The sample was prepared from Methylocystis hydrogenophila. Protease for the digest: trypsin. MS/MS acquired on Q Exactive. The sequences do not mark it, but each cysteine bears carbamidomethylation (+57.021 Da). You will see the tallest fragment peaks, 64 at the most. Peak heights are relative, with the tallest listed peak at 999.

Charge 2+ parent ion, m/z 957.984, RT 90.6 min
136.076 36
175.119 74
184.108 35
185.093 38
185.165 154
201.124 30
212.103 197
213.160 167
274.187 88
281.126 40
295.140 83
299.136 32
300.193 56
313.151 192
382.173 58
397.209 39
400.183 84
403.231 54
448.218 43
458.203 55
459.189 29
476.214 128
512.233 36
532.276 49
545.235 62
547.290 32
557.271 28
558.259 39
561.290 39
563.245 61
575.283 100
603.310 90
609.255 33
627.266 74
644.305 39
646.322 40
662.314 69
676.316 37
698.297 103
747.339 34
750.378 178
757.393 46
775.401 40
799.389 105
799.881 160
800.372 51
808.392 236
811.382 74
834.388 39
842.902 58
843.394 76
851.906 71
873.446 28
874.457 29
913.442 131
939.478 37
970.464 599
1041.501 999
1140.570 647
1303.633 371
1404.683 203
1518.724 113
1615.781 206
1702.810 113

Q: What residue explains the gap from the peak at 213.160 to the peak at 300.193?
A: The separation is 87.033, consistent with serine (S) at residue mass 87.032.

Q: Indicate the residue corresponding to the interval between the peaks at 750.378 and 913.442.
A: Peak-to-peak difference 163.064; matches tyrosine (Y), residue mass 163.063.

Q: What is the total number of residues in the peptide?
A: 17 amino acid residues.

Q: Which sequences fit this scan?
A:
* VLSPNTYVAGYFAEEVR	99%

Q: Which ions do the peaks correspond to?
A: [(136.076, "Y immonium"), (175.119, "y(1)"), (184.108, "internal-PN-CO"), (185.093, "internal-SP"), (185.165, "a(2)"), (201.124, "internal-LS"), (212.103, "internal-PN"), (213.160, "b(2)"), (274.187, "y(2)"), (281.126, "internal-SPN-H2O"), (295.140, "internal-PNT-H2O"), (299.136, "internal-SPN"), (300.193, "b(3)"), (313.151, "internal-PNT"), (400.183, "internal-SPNT"), (403.231, "y(3)"), (476.214, "internal-PNTY"), (532.276, "y(4)"), (575.283, "internal-PNTYV"), (603.310, "y(5)"), (646.322, "internal-PNTYVA"), (750.378, "y(6)"), (757.393, "b(7)-H2O"), (775.401, "b(7)"), (799.389, "y(14)-H2O++"), (799.881, "y(14)-NH3++"), (808.392, "y(14)++"), (842.902, "y(15)-H2O++"), (843.394, "y(15)-NH3++"), (851.906, "y(15)++"), (913.442, "y(7)"), (970.464, "y(8)"), (1041.501, "y(9)"), (1140.570, "y(10)"), (1303.633, "y(11)"), (1404.683, "y(12)"), (1518.724, "y(13)"), (1615.781, "y(14)"), (1702.810, "y(15)")]

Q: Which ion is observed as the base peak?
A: What appears at m/z 1041.501 is y(9), namely the last 9 residues (AGYFAEEVR), charge 1+.

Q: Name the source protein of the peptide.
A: Penicillin-binding protein 1A (F7D13_13975, A0ABX6ELZ7, Methylocystis rosea), residues 258 to 274; it is shared, with other genes numbering 1.